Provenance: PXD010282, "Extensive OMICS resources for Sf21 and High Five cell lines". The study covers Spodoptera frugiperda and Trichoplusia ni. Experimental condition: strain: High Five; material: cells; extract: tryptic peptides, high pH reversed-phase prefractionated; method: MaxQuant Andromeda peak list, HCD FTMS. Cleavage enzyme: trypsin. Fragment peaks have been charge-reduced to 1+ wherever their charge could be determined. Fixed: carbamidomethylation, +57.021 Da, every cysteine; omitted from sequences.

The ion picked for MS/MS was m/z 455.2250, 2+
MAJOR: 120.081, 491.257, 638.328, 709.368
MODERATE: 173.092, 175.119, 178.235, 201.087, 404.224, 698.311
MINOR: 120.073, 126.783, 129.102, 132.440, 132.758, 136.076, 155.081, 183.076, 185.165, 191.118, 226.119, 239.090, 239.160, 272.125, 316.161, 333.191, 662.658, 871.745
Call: EAAFSASAR (confidence 0.99)
Formula: C38H60N12O14
Theoretical neutral mass: 908.4352 Da
Precursor error: +0.3 ppm
Share of listed intensity explained: 82%
From protein: 1-phosphatidylinositol 4,5-bisphosphate phosphodiesterase gamma (LOC113505041, A0A7E5WSW5)
Protein positions: 913-921
Observed mass: 908.435 Da
Residues the ladder does not order: E1-A2, S7-A8
Peak assignments:
- 175.119: y1
- 333.191: y3
- 404.224: y4
- 491.257: y5
- 638.328: y6
- 709.368: y7
- 201.087: b2
- 272.125: b3
- 316.161: y3-NH3
- 183.076: b2-H2O
- 173.092: a2
- 120.081: imm F